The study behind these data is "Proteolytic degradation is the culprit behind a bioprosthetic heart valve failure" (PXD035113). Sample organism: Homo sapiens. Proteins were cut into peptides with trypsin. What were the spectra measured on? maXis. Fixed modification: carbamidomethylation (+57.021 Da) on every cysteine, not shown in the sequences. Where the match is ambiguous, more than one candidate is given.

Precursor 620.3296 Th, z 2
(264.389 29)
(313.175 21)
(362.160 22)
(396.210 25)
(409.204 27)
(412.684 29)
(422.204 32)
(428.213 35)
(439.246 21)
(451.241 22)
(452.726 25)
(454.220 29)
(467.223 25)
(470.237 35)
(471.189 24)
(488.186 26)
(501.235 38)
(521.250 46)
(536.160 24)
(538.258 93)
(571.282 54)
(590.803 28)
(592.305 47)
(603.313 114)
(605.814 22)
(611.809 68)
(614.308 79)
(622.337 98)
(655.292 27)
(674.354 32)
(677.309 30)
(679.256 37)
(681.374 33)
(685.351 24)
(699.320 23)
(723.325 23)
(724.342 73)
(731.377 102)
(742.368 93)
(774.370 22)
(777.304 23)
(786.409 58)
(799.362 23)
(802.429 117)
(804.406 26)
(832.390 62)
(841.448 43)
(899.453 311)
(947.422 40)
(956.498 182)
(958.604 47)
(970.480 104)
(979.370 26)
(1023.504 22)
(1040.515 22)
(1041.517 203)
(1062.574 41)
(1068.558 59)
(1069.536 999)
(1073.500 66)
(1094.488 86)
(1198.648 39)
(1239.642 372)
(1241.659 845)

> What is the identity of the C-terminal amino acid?
Lysine, symbol K.

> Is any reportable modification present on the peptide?
Modifications to report: none.

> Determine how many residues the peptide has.
Number of residues: 11.

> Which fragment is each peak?
614.308	y5
742.368	y6
970.480	y8
1023.504	y9-H2O
1041.517	y9

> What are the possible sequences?
VVAEVQICHGK
Conf.: very high
Next best: nothing close

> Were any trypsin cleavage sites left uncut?
No site was missed.